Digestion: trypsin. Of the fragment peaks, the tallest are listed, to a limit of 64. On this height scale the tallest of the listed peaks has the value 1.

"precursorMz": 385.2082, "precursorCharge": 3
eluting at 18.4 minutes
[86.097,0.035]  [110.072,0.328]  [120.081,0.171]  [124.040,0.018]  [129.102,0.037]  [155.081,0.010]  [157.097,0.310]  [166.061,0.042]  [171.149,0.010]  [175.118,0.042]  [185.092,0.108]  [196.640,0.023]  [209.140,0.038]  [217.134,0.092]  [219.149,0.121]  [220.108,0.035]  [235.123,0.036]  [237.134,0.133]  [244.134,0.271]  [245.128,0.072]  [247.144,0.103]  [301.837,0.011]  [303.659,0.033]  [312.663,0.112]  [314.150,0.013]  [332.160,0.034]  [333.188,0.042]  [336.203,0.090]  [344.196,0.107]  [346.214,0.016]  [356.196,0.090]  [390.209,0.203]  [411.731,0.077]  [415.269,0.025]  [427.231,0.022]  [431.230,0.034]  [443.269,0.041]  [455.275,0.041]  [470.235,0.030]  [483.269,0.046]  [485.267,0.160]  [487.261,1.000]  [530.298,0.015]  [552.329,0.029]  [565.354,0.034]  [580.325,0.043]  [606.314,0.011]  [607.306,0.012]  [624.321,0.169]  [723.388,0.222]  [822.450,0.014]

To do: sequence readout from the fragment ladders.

Converting the precursor at m/z 385.2082 (3+) to neutral mass gives 1152.603 Da.

Take water plus a proton (19.018) as the start and read the y series from the C-terminus:
y1 175.118: +156.100 = R
y3 333.188: +158.070 = maybe A + S, or G + T; order not shown
y4 390.209: +57.021 = G
y5 487.261: +97.052 = P
y6 624.321: +137.060 = H
y7 723.388: +99.067 = V
y8 822.450: +99.062 = V
Subtract the last y ion from the whole peptide (MH+): 331.16 = a gap, left open

b ions read from the N-terminal end; the starting point is a proton (1.007):
b2 185.092: +184.085 = maybe P + S; order not shown
b3 332.160: +147.068 = F
b4 431.230: +99.070 = V
b5 530.298: +99.068 = V

That gives <gap 184.085>FVVHPG<gap 158.070>R; these steps do not settle the rest.

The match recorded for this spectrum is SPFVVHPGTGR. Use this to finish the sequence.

Gap 184.085 -> SP (184.085)
Gap 158.070 -> TG (158.069)
Calculated mass 1152.604 Da; observed 1152.603 Da.

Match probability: 99%
What each peak is: 110.072 (immonium H) | 120.081 (immonium F) | 155.081 (internal PG) | 157.097 (a2) | 175.118 (y1) | 185.092 (b2) | 209.140 (internal VH-CO) | 217.134 (internal PF-CO) | 219.149 (internal FV-CO) | 237.134 (internal VH) | 244.134 (y5^2+) | 245.128 (internal PF) | 247.144 (internal FV) | 303.659 (y6-H2O^2+) | 312.663 (y6^2+) | 314.150 (b3-H2O) | 332.160 (b3) | 333.188 (y3) | 336.203 (internal VVH) | 344.196 (internal PFV) | 346.214 (internal FVV) | 356.196 (y10^3+) | 390.209 (y4) | 411.731 (y8^2+) | 431.230 (b4) | 470.235 (y5-NH3) | 483.269 (internal FVVH) | 485.267 (y9^2+) | 487.261 (y5) | 530.298 (b5) | 580.325 (internal PFVVH) | 606.314 (y6-H2O) | 624.321 (y6) | 723.388 (y7) | 822.450 (y8)